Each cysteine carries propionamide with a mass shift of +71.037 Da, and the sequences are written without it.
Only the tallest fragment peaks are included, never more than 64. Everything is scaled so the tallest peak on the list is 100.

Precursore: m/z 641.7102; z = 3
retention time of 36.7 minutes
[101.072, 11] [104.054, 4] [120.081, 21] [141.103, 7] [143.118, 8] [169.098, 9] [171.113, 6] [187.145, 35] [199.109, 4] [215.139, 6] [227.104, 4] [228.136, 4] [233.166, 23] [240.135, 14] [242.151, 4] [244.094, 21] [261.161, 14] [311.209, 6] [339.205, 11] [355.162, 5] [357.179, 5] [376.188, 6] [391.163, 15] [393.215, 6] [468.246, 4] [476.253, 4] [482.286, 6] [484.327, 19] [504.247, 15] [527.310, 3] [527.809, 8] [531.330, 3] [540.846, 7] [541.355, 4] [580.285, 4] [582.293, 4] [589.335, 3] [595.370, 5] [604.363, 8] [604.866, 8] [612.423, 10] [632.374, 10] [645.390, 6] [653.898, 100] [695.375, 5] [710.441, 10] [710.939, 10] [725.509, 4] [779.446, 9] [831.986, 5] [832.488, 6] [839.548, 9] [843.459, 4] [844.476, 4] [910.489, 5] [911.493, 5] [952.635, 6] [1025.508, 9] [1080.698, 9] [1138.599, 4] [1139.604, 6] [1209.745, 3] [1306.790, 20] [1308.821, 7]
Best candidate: IFDQIPEGALNIKPIRV (high)
Modifications: none; Bond coverage: 11 of 16; Source protein: sulfate adenylyltransferase (SAMN02745219_03055, A0A1M6L4S9); Order not shown by the fragments: I1-F2, G8-A9, P14-V17
Assigned peaks: 484.327 is y4; 612.423 is y5 +K; 725.509 is y6 +I; 839.548 is y7 +N; 952.635 is y8 +L; 1080.698 is y10 +GA; 540.846 is y10++; 1209.745 is y11 +E; 1306.790 is y12 +P; 653.898 is y12++; 710.441 is y13++ +I; 831.986 is y15++ +DQ; 261.161 is b2 +IF; 376.188 is b3 +D; 504.247 is b4 +Q; 645.390 is y12-NH3++; 233.166 is a2; 476.253 is a4; 199.109 is int(PE-CO); 227.104 is int(PE); 228.136 is int(LN); 242.151 is int(QI); 244.094 is int(DQ); 339.205 is int(QIP); 355.162 is int(PEGA); 357.179 is int(DQI); 391.163 is int(FDQ); 468.246 is int(QIPE); 582.293 is int(PEGALN); 101.072 is immonium Q; 120.081 is immonium F; 710.939 is y13++ isotope; 832.488 is y15++ isotope

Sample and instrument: Sampled organism(s): Desulfofundulus sp. TPOSR. Proteins were digested with trypsin. The fragmentation method was HCD, and the measurements were made on Orbitrap Exploris 480.